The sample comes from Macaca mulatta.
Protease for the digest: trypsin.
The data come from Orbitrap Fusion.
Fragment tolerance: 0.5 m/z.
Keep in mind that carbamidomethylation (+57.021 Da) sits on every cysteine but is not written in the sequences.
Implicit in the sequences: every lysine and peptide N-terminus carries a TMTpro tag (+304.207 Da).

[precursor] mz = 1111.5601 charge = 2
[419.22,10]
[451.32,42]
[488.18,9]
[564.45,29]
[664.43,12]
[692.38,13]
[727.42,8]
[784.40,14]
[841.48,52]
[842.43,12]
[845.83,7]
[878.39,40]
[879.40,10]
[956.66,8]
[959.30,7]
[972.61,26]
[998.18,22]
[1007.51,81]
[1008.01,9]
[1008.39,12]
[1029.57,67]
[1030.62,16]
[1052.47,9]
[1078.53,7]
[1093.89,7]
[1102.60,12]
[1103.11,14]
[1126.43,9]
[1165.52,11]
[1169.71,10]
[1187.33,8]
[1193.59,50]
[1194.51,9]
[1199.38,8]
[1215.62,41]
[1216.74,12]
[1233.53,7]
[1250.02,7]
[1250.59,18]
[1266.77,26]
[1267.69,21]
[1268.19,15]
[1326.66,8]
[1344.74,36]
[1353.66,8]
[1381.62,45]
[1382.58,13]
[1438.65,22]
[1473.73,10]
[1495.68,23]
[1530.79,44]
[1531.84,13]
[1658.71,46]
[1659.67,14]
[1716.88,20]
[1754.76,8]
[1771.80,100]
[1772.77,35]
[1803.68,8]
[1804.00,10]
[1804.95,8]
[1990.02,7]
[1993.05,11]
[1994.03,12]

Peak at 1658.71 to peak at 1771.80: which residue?
Gap: 113.09 | Match: leucine or isoleucine (L/I) | Residue mass: 113.08

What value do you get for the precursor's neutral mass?
2221.106 Da [(m/z − 1.00728) × 2].

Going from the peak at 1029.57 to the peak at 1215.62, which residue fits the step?
Gap 186.05: tryptophan (W), residue mass 186.08.

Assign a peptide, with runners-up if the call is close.
- NSWGEEWGMGGYIK (0.99)

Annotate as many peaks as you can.
1771.80 [b13+]; 1007.51 [b6+]; 1029.57 [y7+]; 841.48 [y5+]; 1193.59 [b7+]; 1658.71 [b12+]; 1381.62 [b9+]; 1530.79 [y11+]; 451.32 [y1+]; 1215.62 [y8+]; 878.39 [b5+]; 1344.74 [y9+]; 1772.77 [b13+ isotope]; 564.45 [y2+]; 972.61 [y6+]; 1495.68 [b11+]; 1438.65 [b10+]; 1716.88 [y12+]; 1250.59 [b8+]; 1030.62 [y7+ isotope]; 1659.67 [b12+ isotope]; 784.40 [y4+]; 1382.58 [b9+ isotope]; 692.38 [b3+]; 1531.84 [y11+ isotope]; 1216.74 [y8+ isotope]; 842.43 [y5+ isotope]; 1102.60 [precursor-H2O++]; 664.43 [a3+]; 1473.73 [y10+]; 879.40 [b5+ isotope]; 419.22 [b1+]; 1804.00 [y13+]; 488.18 [b2-H2O+]; 1194.51 [b7+ isotope]; 1754.76 [b13-NH3+]; 1326.66 [y9-H2O+]; 1804.95 [y13+ isotope]; 727.42 [y3+]; 1353.66 [a9+]; 1233.53 [b8-NH3+]

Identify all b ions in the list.
b1, b3, b5, b6, b7, b8, b9, b10, b11, b12 and b13.

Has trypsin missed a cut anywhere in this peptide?
Missed sites: 0.

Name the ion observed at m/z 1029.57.
m/z 1029.57 = y7+; the last 7 residues (GMGGYIK), charge 1+.